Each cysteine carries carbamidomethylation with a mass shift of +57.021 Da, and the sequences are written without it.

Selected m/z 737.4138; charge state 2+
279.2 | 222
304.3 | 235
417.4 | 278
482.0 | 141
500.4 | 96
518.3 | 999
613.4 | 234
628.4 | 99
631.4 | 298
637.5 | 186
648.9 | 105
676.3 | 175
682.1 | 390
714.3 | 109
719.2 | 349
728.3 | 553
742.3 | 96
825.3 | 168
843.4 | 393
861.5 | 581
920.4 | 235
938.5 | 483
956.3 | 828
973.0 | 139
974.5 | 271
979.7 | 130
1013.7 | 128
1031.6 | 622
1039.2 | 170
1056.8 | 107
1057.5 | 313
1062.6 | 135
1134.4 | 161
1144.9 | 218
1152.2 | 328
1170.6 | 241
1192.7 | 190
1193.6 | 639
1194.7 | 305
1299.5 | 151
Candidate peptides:
* SIELGLETLTIER: firm
Modified residues: none
Molecular formula: C64H112N16O23
Calculated mass: 1472.8086 Da
Precursor mass error: +3.0 ppm
Bonds covered: 11 of 12
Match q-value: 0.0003
From protein: Carbamoyl phosphate synthase large chain (carB, A0ABY6HHP3)
Measured neutral mass: 1472.813 Da
Assigned peaks: 518.3 y4 | 956.3 b9 | 1031.6 y9 | 861.5 y7 | 728.3 precursor-H2O^2+ | 938.5 b9-H2O | 843.4 b8 | 1057.5 b10 | 631.4 y5 | 417.4 y3 | 974.5 y8 | 1170.6 b11 | 304.3 y2 | 613.4 b6 | 1144.9 y10 | 637.5 y11^2+ | 1299.5 b12 | 1013.7 y9-H2O | 714.3 y6-H2O or a7 | 628.4 y11-H2O^2+ | 742.3 b7 | 500.4 b5

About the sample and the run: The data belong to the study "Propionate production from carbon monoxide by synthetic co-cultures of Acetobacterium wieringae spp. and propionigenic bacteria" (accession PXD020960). The study covers Acetobacterium wieringae and Anaerotignum neopropionicum DSM 3847. Cell pellets lysed in SDS buffer with sonication; 60 µg protein run shortly on SDS-PAGE, lane cut into four slices, reduced, alkylated, in-gel trypsin digested, C18 cleanup; nanoLC C18 reversed phase, LTQ-Orbitrap XL positive mode, data-dependent CID MS/MS, label-free quantitation. Recorded for this sample: strain: Acetobacterium wieringae strain JM + Anaerotignum neopropionicum DSM 3847; material: cell pellet; treatment: carbon monoxide with 20 mM acetate; medium: basal medium with 1 mM formate, 0.1 g/L yeast extract, 20 mM acetate, CO/N2/CO2 (50:30:20) headspace; time: day 4; extract: SDS lysate, in-gel trypsin digest; fraction: gel slice 1. Digestion of the proteins employed trypsin. Ion dissociation was performed by CID. Fragment tolerance: 0.5 m/z.